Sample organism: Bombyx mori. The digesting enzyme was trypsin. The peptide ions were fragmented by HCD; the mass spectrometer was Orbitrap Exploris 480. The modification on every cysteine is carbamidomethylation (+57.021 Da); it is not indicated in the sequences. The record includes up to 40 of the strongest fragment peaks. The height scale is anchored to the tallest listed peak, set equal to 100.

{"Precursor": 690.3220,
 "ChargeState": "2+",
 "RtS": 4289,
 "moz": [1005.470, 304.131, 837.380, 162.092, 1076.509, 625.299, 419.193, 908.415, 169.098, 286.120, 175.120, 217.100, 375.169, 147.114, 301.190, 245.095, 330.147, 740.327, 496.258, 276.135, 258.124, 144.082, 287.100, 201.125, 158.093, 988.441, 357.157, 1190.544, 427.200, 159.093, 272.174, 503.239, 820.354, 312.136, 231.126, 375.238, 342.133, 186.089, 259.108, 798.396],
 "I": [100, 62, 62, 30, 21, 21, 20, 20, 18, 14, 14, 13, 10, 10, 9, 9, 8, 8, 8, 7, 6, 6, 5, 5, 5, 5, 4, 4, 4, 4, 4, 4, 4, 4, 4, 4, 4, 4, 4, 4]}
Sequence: (ac)-FNAPAPDETYGR (confidence 75%)
Peak identities: y9 at 1005.470, b2 at 304.131, y7 at 837.380, a1 at 162.092, y10 at 1076.509, y5 at 625.299, y7^2+ at 419.193, y8 at 908.415, internal-AP at 169.098, b2-H2O at 286.120, y1 at 175.120, b3 at 375.169, y6 at 740.327, y4 at 496.258, a2 at 276.135, y1-NH3 at 158.093, y9-NH3 at 988.441, b3-H2O at 357.157, y11 at 1190.544, y9^2+ at 503.239, y7-NH3 at 820.354, internal-PDE at 342.133, internal-NA at 186.089